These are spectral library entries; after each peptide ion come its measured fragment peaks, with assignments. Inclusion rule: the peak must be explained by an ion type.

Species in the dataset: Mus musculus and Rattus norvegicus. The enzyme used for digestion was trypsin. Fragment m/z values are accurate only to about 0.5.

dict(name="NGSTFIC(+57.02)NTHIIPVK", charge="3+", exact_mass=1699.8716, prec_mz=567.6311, peak_list=[(343.25, 0.16, "y3"), (490.13, 0.07, "b5-NH3"), (498.69, 0.13, "b9++"), (541.37, 0.52, "y9++"), (598.03, 0.81, "y10++"), (671.46, 1.00, "y11++"), (722.06, 0.93, "y12++"), (765.66, 0.34, "y13++"), (793.89, 0.09, "y14++")])
Match confidence: secure, 99%

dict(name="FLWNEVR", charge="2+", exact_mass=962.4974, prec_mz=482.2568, peak_list=[(159.04, 0.02, "immonium W"), (175.12, 0.02, "y1"), (233.05, 0.31, "a2"), (261.08, 0.17, "b2"), (274.12, 0.06, "y2"), (352.14, 0.06, "y5++"), (403.22, 0.05, "y3"), (408.69, 0.09, "y6++"), (447.16, 0.04, "b3"), (517.23, 0.21, "y4"), (561.19, 0.02, "b4"), (673.28, 0.03, "b5-NH3"), (686.38, 0.02, "y5-NH3"), (690.27, 0.01, "b5"), (703.30, 1.00, "y5"), (789.37, 0.01, "b6"), (816.38, 0.04, "y6")])
Match confidence: secure, 99%

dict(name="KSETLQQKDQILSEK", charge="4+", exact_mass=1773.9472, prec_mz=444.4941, peak_list=[(238.68, 0.07, "y4++"), (344.34, 0.11, "b6++"), (363.28, 0.32, "y3"), (406.39, 0.16, "y10+++"), (476.32, 0.53, "y4"), (477.42, 0.12, "y4 iso1"), (481.02, 0.09, "y8++"), (545.01, 0.54, "y9++"), (559.35, 0.17, "b5"), (585.07, 0.10, "b10-H2O++"), (589.36, 0.15, "y5"), (590.48, 0.05, "y5 iso1"), (594.00, 1.00, "b10++"), (608.99, 0.68, "y10++"), (650.57, 0.50, "b11++")])
Match confidence: secure, 99%

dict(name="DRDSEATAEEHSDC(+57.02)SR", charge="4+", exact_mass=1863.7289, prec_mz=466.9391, peak_list=[(244.21, 0.20, "a2 or y2-H2O"), (421.85, 0.52, "y11+++"), (474.27, 0.21, "b4"), (510.26, 0.51, "y8++"), (545.87, 1.00, "y9++"), (596.35, 0.58, "y10++"), (603.29, 0.50, "b5"), (624.39, 0.43, "y5"), (631.85, 0.21, "y11++"), (674.37, 0.27, "b6")])
Match confidence: secure, 99%